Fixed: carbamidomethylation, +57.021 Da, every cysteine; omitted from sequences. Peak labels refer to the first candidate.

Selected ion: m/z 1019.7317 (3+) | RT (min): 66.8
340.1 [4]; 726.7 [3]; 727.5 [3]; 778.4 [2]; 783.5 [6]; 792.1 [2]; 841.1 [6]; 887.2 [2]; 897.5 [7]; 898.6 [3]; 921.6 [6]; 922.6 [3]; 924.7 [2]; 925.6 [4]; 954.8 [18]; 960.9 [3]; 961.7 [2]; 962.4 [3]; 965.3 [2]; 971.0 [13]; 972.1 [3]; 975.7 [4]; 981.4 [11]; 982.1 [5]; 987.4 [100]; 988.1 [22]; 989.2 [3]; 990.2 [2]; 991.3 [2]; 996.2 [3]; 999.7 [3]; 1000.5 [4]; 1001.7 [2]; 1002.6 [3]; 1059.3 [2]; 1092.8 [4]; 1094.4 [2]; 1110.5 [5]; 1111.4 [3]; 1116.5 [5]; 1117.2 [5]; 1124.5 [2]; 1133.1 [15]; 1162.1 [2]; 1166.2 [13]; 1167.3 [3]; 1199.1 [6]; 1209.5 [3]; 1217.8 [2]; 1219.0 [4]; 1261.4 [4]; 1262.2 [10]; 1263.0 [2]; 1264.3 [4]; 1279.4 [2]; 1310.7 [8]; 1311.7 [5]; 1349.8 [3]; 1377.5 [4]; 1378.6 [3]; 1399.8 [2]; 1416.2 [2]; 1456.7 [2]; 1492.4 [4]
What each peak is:
- y6+, 778.4
- y10+, 1264.3
- y11+ +L, 1377.5
- y12+ +D, 1492.4
- y19++, 1162.1
- y21++ +AE, 1262.2
- y22++ +P, 1310.7
- b9+, 965.3
- b10+ +E, 1094.4
- b11+ +D, 1209.5
- b14++ +KDI, 783.5
- b16++ +DL, 897.5
- b18++ +FG, 999.7
- y10-H3PO4+, 1166.2
- y11-H3PO4+, 1279.4
- y25-H3PO4++, 1416.2
- b4-H3PO4+, 340.1
- b15-H3PO4++, 792.1
- b24-H3PO4++, 1349.8
- p-H3PO4+++, 987.4
- y10-H3PO4+ iso1, 1167.3
- y11+ iso1, 1378.6
Ranking: {"KGAT[Phospho]PAEDDEDKDIDLFGS[Phospho]DEEEEDK": 0.99}
Theoretical neutral mass: 3056.1584 Da
Cleavages seen: 11 of 25
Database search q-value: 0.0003
From protein: Elongation factor 1-delta (Eef1d, P57776)
Protein's organism: Mus musculus
Residues whose order the peaks leave open: K1-T4, A6-E7, K12-I14, F17-G18, S19-D20, E21-K26

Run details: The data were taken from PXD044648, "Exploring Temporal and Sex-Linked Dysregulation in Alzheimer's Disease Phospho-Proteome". Organism(s): Mus musculus. Sample details: material: hippocampus; time: 9 months of age; extract: TiO2-enriched phosphopeptides. The digesting enzyme was trypsin. Precursors were fragmented using CID; instrument: LTQ Orbitrap Elite. Expect fragment mass errors of up to 0.5 m/z.